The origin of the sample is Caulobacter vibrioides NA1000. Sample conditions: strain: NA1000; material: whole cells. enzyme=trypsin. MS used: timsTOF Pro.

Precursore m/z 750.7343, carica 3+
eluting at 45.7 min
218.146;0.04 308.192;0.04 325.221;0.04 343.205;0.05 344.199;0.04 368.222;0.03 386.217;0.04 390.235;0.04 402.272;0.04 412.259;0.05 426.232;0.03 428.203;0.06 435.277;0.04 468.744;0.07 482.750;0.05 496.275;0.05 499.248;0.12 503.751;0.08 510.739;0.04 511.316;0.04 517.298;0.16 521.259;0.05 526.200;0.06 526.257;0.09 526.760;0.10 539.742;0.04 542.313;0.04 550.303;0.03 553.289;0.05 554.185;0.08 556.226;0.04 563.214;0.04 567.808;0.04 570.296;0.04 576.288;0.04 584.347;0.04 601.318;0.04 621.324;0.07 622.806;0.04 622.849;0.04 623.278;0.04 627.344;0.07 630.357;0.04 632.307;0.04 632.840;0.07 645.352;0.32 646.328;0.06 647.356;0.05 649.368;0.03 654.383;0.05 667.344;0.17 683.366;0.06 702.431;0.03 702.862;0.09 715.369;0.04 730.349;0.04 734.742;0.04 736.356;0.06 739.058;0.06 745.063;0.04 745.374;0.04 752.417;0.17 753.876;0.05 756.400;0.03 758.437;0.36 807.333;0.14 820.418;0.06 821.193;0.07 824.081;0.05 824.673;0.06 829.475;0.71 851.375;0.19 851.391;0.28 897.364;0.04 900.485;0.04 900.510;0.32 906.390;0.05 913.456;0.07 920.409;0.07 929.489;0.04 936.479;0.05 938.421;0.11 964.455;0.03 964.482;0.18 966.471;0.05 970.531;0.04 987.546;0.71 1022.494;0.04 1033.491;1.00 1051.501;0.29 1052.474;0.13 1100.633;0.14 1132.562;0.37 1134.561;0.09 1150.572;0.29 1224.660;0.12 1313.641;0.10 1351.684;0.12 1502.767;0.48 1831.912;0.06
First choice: LLAHDADDLSVLSAALQDAIAK
Chance of being right: 0.99
Lower-ranked matches: none in contention
Mods: none; Monoisotopic mass: 2249.1903 Da; Cleavages seen: 16 of 21; Taxon: Caulobacter vibrioides; Observed mass: 2249.181 Da; Residues whose order the peaks leave open: L1-H4, A19-I20, A21-K22
Fragment matches: y_2 = 218.146 | y_4 = 402.272 | b_4 = 435.277 | b_9^2 = 482.750 | y_5 = 517.298 | b_10^2 = 526.257 | b_10^2 M+1 = 526.760 | y_11-NH3^2 = 542.313 | b_5 = 550.303 | b_6 = 621.324 | y_6-H2O = 627.344 | y_6 = 645.352 | b_7 = 736.356 | precursor-NH3^3 = 745.063 | y_7 = 758.437 | y_8 = 829.475 | b_8 = 851.391 | y_9 = 900.510 | a_9 = 936.479 | b_9 = 964.482 | y_10-NH3 = 970.531 | y_10 = 987.546 | b_10-H2O = 1033.491 | b_10 = 1051.501 | y_11 = 1100.633 | b_11-H2O = 1132.562 | b_11 = 1150.572 | b_18-NH3 = 1831.912